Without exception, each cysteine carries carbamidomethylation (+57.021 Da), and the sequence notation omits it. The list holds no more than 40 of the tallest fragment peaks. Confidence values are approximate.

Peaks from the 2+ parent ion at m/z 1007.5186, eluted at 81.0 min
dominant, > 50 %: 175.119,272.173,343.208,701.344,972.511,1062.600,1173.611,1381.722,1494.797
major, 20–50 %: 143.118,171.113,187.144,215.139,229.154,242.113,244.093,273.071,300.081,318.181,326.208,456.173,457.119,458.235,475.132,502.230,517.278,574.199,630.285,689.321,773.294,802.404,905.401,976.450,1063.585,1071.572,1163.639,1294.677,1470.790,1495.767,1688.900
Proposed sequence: TPASYISMTPVLSLYASGR
Confidence in the match: 90%
Alternatives: -
Modifications: none
Elemental formula: C90H144N22O28S
Bond coverage: 6 of 18
Precursor neutral mass: 2013.023 Da
Order not shown by the fragments: T1-Y5, P10-G18
Peak annotations: y13 = 1381.72, y10 = 1062.60, y14 = 1494.80, y1 = 175.12, y11 = 1163.64, a2 = 171.11, b5-H2O = 502.23, y12 = 1294.68

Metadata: The biological material was derived from Dreissena polymorpha. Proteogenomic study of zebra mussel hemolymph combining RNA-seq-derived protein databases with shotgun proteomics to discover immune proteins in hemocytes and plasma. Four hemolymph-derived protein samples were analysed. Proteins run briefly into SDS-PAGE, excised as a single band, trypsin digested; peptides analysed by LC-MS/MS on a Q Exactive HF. Peptides were produced with trypsin as the protease.